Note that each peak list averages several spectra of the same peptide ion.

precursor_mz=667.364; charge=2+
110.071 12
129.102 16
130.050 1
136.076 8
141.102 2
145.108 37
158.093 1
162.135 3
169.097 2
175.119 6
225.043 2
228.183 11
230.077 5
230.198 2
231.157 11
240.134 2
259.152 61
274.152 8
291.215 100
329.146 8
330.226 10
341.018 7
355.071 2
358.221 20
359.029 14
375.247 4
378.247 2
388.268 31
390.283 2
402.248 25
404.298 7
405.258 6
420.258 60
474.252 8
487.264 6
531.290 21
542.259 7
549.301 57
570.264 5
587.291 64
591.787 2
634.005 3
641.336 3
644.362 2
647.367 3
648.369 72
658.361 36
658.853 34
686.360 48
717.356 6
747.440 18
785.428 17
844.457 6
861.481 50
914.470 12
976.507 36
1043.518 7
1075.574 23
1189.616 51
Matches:
1. (itraq4)-NVDNVVEEK(itraq4) - 0.99
Modified residues: an iTRAQ 4-plex tag on the N-terminus and an iTRAQ 4-plex tag on K9
Calculated mass: 1332.7129 Da
Residues the ladder does not order: none
Identified fragments:
y1	291.22
y2	420.26
y3	549.30
y4	648.37
y5	747.44
y6	861.48
y7	976.51
y8	1075.57
b1	259.15
b2	358.22
b4	587.29
b5	686.36
b6	785.43
b7	914.47
b8	1043.52
y2-H2O	402.25
y3-H2O	531.29
y6-NH3	844.46
b4-NH3	570.26
a1	231.16
a2	330.23
precursor-H2O++	658.36
precursor-NH3++	658.85
int. DN	230.08
int. VDN	329.15
cleaved tag	145.11

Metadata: Source species: Plasmodium falciparum. MS2 fragmentation method: HCD.